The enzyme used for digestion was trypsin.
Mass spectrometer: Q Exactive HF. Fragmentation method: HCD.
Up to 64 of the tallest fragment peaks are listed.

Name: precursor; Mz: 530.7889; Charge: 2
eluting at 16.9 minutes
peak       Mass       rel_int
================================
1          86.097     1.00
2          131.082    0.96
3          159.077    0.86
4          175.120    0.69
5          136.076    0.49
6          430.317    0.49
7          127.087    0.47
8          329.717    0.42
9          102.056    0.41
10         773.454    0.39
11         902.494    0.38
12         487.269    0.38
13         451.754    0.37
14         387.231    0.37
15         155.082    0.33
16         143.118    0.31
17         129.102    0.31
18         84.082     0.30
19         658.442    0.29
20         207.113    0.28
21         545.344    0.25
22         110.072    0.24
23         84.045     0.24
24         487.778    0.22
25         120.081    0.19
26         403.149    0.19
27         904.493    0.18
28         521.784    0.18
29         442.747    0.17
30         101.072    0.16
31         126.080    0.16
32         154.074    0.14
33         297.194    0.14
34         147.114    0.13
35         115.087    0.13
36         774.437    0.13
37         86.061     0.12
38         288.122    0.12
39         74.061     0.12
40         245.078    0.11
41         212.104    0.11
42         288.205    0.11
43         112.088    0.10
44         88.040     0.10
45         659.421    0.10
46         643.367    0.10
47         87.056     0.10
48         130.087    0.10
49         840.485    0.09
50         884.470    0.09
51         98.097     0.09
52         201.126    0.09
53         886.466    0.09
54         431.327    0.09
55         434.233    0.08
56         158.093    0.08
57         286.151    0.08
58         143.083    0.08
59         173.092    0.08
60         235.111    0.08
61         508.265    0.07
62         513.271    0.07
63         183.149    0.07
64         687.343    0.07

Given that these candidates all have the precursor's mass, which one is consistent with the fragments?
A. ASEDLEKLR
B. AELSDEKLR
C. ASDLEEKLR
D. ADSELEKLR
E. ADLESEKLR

(A)

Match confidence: 0.95
Explained peaks:
  84.05 immonium E-H2O
  84.08 immonium K-NH3
  86.10 immonium L/I
  88.04 immonium D
  102.06 immonium E
  112.09 immonium R-NH3
  131.08 a2
  158.09 y1-NH3
  159.08 b2
  175.12 y1
  245.08 int ED
  288.12 b3
  288.21 y2
  329.72 y5++
  387.23 y6++
  403.15 b4
  442.75 y7-H2O++
  451.75 y7++
  521.78 precursor-H2O++
  545.34 y4
  773.45 y6
  886.47 b8
  902.49 y7